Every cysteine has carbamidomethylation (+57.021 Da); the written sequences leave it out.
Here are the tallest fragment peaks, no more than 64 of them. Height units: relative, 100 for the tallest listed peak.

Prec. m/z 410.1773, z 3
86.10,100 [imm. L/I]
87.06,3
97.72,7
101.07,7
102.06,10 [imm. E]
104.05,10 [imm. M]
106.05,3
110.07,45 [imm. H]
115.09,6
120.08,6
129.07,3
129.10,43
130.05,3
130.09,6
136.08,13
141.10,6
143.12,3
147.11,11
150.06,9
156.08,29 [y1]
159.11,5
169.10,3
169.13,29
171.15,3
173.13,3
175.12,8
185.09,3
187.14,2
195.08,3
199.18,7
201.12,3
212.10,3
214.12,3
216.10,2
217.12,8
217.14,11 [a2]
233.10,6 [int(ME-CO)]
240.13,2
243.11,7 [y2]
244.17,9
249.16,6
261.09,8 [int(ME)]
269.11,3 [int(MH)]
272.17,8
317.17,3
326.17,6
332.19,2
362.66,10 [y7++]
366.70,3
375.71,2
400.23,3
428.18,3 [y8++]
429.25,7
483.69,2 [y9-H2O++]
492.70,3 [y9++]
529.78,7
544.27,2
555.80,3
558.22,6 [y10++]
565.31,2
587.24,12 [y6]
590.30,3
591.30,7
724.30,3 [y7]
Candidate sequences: {"LMEMHGEASSH": 0.99}
Modified residues: none | Monoisotopic mass: 1227.5012 Da | Precursor mass error: +7.2 ppm | Share of listed intensity explained: 48% | Cleavages seen: 7 of 10 | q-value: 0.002 | Protein: Small ribosomal subunit protein eS1 (v1g242621, A7S3J7) | Residues: 227-237 | Cleavage: one end was not made by the enzyme

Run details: The material is from Nematostella vectensis. Experimental condition: material: whole polyps (3 females pooled); strain: North Carolina population; treatment: control (20 °C, normal conditions). Proteolytic enzyme: trypsin. Data were collected with HCD fragmentation on Q Exactive.